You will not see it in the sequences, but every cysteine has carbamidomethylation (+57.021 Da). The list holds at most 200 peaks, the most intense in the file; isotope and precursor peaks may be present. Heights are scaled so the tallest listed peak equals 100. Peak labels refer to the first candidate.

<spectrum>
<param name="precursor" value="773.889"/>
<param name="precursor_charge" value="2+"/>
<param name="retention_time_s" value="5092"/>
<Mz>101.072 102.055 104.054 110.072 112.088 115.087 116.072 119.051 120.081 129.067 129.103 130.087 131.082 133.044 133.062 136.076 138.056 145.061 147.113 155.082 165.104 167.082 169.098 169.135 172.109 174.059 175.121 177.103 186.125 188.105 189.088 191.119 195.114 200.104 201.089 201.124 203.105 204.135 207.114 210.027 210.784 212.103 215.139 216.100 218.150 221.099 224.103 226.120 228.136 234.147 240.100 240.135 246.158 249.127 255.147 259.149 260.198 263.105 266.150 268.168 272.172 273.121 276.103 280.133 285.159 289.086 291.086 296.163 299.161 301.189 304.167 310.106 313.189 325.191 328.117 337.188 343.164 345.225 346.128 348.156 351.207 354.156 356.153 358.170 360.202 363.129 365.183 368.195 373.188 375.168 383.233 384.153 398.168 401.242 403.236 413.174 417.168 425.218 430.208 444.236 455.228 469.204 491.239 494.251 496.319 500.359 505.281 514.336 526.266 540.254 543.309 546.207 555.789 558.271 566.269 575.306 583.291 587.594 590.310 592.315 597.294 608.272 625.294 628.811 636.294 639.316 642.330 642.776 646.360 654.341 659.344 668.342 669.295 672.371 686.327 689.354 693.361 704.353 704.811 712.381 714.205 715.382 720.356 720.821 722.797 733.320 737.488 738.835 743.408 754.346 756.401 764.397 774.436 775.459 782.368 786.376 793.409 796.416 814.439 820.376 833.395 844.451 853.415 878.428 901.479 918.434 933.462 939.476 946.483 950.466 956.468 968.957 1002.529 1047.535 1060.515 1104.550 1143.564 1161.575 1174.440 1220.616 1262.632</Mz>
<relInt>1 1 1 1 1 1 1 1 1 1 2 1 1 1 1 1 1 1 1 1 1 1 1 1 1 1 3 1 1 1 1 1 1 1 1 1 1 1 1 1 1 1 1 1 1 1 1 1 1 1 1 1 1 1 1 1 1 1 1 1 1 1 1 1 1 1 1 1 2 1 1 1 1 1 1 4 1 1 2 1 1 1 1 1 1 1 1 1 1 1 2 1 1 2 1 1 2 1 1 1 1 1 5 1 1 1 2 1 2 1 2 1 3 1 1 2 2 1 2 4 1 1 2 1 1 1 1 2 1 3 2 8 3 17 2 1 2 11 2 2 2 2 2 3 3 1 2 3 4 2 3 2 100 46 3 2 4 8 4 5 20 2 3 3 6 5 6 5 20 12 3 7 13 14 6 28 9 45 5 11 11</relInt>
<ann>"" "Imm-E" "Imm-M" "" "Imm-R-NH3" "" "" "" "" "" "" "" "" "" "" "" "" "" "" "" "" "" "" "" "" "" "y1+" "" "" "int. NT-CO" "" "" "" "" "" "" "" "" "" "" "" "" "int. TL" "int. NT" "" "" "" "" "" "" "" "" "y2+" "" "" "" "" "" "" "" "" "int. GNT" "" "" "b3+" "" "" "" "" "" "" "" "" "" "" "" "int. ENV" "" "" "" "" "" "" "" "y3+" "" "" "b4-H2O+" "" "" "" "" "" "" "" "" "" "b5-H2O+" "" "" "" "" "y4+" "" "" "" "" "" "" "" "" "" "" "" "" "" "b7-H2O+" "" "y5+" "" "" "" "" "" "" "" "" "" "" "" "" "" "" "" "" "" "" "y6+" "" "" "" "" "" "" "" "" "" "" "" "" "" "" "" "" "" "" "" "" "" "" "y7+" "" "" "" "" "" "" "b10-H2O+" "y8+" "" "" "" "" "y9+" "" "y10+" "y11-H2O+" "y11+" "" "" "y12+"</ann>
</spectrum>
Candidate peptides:
1. IGNTGGTLENVMNAR	0.99
PTMs: none | Calculated monoisotopic mass: 1545.7569 Da | Organism: Toxoplasma gondii | Observed mass: 1545.763 Da | Residues the ladder does not order: I1-N3

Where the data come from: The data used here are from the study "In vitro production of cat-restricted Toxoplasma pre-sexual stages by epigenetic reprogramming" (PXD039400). Species listed for the study: Homo sapiens and Toxoplasma gondii RH. Recorded for this sample: strain: RH AP2XII-1 mAID / AP2XI-2 mAID; material: infected human foreskin fibroblast cells; genotype: AP2XII-1 and AP2XI-2 conditional double knockdown (auxin-inducible degron); treatment: indole-3-acetic acid (AP2 depletion); time: 48 h; medium: DMEM with 10% fetal bovine serum. Digest: trypsin. Acquired on Q Exactive HF.